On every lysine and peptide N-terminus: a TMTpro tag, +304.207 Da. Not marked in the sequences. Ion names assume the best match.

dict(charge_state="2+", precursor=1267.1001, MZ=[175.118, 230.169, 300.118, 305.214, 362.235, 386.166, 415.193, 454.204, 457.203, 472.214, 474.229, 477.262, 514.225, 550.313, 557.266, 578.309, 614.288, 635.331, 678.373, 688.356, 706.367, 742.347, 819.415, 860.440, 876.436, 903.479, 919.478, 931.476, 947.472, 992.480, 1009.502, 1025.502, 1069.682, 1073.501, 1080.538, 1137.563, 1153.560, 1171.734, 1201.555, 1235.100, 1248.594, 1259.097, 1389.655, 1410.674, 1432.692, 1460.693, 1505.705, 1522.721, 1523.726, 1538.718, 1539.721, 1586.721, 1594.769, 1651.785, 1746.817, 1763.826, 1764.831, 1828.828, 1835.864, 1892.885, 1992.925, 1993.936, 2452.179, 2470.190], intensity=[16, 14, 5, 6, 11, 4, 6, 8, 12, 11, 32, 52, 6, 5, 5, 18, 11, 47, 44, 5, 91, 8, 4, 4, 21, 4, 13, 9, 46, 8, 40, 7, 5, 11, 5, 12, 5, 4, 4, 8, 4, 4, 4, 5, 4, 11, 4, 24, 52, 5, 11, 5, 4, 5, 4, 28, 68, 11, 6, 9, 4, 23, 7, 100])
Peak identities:
* 175.12 = y(1) +R
* 474.23 = y(4) +P(ox)GE
* 1073.50 = y(10)
* 1201.56 = y(12) +GA
* 1586.72 = y(16)
* 362.24 = b(1) +G
* 477.26 = b(2) +D
* 578.31 = b(3) +T
* 635.33 = b(4) +G
* 706.37 = b(5) +A
* 819.42 = b(6) +P(ox)
* 876.44 = b(7) +G
* 947.47 = b(8) +A
* 1389.66 = b(13)
* 1460.69 = b(14) +A
* 457.20 = y(4)-NH3
* 688.36 = b(5)-H2O
* 550.31 = a(3)
* 678.37 = a(5)
* 919.48 = a(8)
* 1432.69 = a(14)
* 300.12 = internal P(ox)GE
* 386.17 = internal P(ox)GSQ
* 514.23 = internal P(ox)GSQGA
* 305.21 = intact tag
Peptide: GDTGAP(ox)GAP(ox)GSQGAP(ox)GLQGMP(ox)GER - 0.60; GDTGAP(ox)GAP(ox)GSQGAPGLQGM(ox)P(ox)GER - 0.15
Same sequence; the site is what is uncertain.

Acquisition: The sample was prepared from Mus musculus. Sample details: strain: C57BL/6J; genotype: wild type; mixed in run: ages 6, 15, 24 and 30 months. Proteolysis was carried out with trypsin. Acquisition instrument: Orbitrap Fusion Lumos.